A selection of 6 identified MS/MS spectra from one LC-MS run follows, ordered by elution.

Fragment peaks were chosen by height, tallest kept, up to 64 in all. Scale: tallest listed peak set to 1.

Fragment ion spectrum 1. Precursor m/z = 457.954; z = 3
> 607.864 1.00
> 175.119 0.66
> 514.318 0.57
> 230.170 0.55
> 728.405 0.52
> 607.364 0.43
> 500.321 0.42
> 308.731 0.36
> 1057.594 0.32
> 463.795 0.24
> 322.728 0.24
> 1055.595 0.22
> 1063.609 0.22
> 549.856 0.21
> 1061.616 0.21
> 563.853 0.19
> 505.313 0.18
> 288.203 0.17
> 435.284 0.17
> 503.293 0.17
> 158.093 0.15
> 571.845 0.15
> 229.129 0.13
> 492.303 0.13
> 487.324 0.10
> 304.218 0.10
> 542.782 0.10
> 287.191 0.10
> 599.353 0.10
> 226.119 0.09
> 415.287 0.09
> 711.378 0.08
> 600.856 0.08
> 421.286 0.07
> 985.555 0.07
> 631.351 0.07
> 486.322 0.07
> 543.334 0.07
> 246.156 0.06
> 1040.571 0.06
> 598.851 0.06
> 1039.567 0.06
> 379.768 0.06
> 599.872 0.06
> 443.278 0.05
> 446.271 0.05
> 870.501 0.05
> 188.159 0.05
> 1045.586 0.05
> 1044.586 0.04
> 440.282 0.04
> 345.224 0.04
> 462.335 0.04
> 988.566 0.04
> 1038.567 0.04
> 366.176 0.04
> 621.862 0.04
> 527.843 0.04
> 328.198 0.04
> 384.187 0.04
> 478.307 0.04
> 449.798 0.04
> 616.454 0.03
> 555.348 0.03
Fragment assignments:
ion	m/z
y(1)	175.119
y(2)	246.156
y(3)	345.224
y(4)	446.271
y(5)	503.293
y(6)	631.351
y(7)	728.405
y(8)^2+	543.334
b(1)	287.191
b(2)^2+	322.728
b(4)^2+	435.284
b(5)^2+	463.795
b(6)^2+	514.318
b(7)^2+	563.853
y(1)-NH3	158.093
y(2)-NH3	229.129
y(3)-NH3	328.198
y(7)-NH3	711.378
b(6)-H2O^2+	505.313
a(2)	616.454
PQGT internal	384.187
intact tag	230.170
Rank 1: (+229.16)-GK(+229.16)PQGTVAR [near certain]
Calculated mass: 1370.8400 Da
Peptide ends: one end was not made by the enzyme

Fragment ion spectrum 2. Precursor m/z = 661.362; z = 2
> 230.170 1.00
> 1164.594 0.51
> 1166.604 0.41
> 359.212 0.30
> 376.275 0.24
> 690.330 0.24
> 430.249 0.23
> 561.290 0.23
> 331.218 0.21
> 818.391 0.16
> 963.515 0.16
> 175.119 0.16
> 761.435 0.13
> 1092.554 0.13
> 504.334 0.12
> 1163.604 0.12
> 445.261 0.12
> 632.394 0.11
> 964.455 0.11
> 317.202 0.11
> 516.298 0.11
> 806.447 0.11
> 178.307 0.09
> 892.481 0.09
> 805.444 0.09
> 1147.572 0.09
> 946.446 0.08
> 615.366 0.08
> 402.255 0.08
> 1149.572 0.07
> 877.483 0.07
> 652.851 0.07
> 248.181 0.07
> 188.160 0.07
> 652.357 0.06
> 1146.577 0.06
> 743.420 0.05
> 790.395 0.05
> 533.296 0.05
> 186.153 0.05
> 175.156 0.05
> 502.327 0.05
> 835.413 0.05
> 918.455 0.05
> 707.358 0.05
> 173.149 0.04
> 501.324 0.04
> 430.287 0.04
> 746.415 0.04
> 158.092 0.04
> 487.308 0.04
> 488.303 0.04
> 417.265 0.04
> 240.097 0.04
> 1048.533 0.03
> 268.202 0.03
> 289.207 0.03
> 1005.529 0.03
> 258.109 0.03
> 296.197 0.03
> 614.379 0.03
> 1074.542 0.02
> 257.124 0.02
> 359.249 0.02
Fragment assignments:
ion	m/z
y(1)	376.275
y(2)	504.334
y(3)	632.394
y(4)	761.435
y(5)	892.481
y(6)	963.515
b(1)	359.212
b(2)	430.249
b(3)	561.290
b(4)	690.330
b(5)	818.391
b(6)	946.446
y(1)-NH3	359.249
y(2)-NH3	487.308
y(3)-H2O	614.379
y(3)-NH3	615.366
y(4)-H2O	743.420
a(1)	331.218
a(2)	402.255
a(3)	533.296
a(5)	790.395
a(6)	918.455
precursor-H2O^2+	652.357
precursor-NH3^2+	652.851
intact tag	230.170
Rank 1: (+229.16)-EAMEQQK(+229.16) [near certain]
Calculated mass: 1320.7113 Da

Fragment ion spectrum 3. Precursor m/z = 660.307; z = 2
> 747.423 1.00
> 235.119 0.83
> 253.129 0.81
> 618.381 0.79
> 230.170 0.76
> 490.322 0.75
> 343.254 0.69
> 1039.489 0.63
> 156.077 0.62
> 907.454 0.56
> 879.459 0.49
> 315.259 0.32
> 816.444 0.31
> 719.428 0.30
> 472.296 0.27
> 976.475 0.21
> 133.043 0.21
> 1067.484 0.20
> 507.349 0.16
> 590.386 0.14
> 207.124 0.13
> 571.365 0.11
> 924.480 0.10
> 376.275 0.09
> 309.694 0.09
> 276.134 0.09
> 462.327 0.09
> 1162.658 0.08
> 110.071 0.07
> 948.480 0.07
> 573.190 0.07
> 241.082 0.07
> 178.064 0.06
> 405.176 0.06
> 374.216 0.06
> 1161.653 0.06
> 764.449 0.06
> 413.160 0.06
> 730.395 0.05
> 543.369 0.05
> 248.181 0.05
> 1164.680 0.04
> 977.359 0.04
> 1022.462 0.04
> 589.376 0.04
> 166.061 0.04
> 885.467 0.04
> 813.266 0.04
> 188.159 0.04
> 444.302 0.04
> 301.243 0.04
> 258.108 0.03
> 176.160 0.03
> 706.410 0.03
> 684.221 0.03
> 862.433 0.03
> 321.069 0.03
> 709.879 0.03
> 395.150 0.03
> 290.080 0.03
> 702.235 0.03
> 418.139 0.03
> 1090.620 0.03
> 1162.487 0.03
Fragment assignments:
ion	m/z
y(1)	156.077
y(2)	253.129
y(3)	413.160
y(4)	573.190
y(5)	702.235
y(7)	977.359
b(1)	343.254
b(2)	490.322
b(3)	618.381
b(4)	747.423
b(5)	907.454
b(6)	1067.484
y(2)-H2O	235.119
y(3)-H2O	395.150
y(5)-H2O	684.221
y(6)-NH3	813.266
b(4)-NH3	730.395
a(1)	315.259
a(2)	462.327
a(3)	590.386
a(4)	719.428
a(5)	879.459
a(6)	1039.489
QE internal	258.108
FQ internal	276.134
EC(+57.02) internal	290.080
C(+57.02)C(+57.02) internal	321.069
FQE internal	405.176
QEC(+57.02) internal	418.139
imm(H)	110.071
imm(C(cam))	133.043
intact tag	230.170
Rank 1: (+229.16)-LFQEC(+57.02)C(+57.02)PH [near certain]
Calculated mass: 1318.6001 Da
Peptide ends: one end was not made by the enzyme

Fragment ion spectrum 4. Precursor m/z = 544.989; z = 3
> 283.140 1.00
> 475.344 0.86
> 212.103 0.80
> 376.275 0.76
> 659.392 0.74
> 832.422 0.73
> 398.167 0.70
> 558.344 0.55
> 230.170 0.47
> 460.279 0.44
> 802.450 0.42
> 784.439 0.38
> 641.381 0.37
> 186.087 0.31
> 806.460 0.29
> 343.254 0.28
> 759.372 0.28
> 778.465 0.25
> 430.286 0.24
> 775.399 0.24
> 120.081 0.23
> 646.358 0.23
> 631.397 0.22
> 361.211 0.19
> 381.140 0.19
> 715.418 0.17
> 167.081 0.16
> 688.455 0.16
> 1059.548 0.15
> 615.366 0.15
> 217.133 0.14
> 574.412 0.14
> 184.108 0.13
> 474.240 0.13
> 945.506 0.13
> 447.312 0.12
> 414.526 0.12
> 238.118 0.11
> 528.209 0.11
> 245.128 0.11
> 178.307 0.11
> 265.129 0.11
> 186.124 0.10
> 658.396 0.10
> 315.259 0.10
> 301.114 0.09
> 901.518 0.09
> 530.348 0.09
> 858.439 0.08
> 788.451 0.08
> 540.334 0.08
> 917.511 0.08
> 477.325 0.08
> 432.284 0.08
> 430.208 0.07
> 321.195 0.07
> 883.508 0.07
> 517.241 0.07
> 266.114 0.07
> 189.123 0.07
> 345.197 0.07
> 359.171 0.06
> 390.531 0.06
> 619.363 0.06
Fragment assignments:
ion	m/z
y(1)	376.275
y(2)	475.344
y(3)	574.412
y(4)	688.455
b(1)	361.211
b(2)	460.279
b(3)	646.358
b(4)	775.399
b(5)	832.422
b(6)	945.506
b(7)	1059.548
a(2)	432.284
a(6)	917.511
intact tag	230.170
Rank 1: (+229.16)-MVWEGLNVVK(+229.16) [near certain]
Calculated mass: 1631.9475 Da
Peptide ends: one end was not made by the enzyme

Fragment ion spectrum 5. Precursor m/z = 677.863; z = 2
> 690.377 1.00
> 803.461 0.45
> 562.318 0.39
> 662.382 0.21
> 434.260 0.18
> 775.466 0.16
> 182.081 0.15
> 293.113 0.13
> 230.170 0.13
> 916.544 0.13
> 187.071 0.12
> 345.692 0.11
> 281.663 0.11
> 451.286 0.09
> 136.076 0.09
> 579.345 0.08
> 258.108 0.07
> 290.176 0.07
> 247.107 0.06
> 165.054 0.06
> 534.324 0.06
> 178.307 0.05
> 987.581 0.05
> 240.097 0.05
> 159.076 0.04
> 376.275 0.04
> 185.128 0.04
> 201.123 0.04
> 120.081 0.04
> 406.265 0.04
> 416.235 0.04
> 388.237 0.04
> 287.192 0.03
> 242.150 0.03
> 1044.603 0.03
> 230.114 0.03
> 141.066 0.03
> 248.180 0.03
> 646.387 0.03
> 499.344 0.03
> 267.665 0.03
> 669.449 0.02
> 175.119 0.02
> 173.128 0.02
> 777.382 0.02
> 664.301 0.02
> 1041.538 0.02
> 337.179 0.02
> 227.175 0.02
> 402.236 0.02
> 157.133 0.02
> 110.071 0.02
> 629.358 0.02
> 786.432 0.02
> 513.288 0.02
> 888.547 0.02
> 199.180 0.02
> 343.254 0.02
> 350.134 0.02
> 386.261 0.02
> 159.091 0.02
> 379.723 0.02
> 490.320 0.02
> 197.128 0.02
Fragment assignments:
ion	m/z
y(1)	182.081
b(1)	287.192
b(2)	434.260
b(3)	562.318
b(4)	690.377
b(5)	803.461
b(6)	916.544
b(7)	987.581
b(8)	1044.603
y(2)-H2O	293.113
y(3)-H2O	350.134
b(5)-NH3	786.432
a(2)	406.265
a(3)	534.324
a(4)	662.382
a(5)	775.466
a(6)	888.547
LA-CO internal	157.133
GE-CO internal	159.076
LA internal	185.128
GE internal	187.071
IL-CO internal	199.180
IL internal	227.175
AGE-H2O internal	240.097
QI internal	242.150
AGE internal	258.108
imm(F)	120.081
imm(Y)	136.076
intact tag	230.170
Rank 1: (+229.16)-GFQQILAGEY [near certain]
Calculated mass: 1353.7132 Da
Peptide ends: one end was not made by the enzyme

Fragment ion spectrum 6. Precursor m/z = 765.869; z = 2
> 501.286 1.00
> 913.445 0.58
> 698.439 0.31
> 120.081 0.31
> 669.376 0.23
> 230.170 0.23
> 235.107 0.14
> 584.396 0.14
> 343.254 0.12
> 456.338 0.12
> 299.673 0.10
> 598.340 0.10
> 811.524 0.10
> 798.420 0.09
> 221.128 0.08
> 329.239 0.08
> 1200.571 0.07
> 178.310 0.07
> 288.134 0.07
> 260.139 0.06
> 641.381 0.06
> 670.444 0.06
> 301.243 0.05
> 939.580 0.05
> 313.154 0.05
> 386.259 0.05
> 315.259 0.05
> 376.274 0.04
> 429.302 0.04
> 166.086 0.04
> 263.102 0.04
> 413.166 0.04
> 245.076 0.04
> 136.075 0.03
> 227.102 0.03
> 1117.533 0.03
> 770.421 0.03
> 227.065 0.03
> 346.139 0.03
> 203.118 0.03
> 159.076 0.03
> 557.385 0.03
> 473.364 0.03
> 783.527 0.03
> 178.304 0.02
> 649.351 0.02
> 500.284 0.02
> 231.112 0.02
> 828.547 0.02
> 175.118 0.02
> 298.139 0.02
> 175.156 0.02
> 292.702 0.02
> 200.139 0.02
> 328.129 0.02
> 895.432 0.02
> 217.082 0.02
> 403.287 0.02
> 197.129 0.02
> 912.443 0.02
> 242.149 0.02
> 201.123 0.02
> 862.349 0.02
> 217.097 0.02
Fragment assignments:
ion	m/z
y(1)	166.086
y(2)	313.154
b(1)	329.239
b(2)	386.259
b(3)	501.286
b(4)	598.340
b(5)	669.376
b(6)	798.420
b(7)	913.445
b(9)	1117.533
b(7)-H2O	895.432
b(10)-H2O	1200.571
a(1)	301.243
a(5)	641.381
a(6)	770.421
GT internal	159.076
ED-CO internal	217.082
ED-H2O internal	227.065
DF-CO internal	235.107
ED internal	245.076
DF internal	263.102
PAE internal	298.139
DPAE internal	413.166
imm(F)	120.081
intact tag	230.170
Rank 1: (+229.16)-VGDPAEDFGTFF [near certain]
Calculated mass: 1529.7241 Da
Peptide ends: one end was not made by the enzyme

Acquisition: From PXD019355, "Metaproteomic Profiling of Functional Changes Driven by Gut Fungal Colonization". Sample organism: Mus musculus. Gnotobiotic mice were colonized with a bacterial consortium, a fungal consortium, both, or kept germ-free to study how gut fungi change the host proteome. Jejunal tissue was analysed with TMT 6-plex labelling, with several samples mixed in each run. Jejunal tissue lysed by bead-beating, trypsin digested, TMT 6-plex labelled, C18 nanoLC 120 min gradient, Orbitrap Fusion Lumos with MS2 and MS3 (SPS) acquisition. Recorded for this sample: material: jejunal tissue. Digested with trypsin. The measurements used Orbitrap Fusion Lumos as the mass spectrometer and HCD for fragmentation.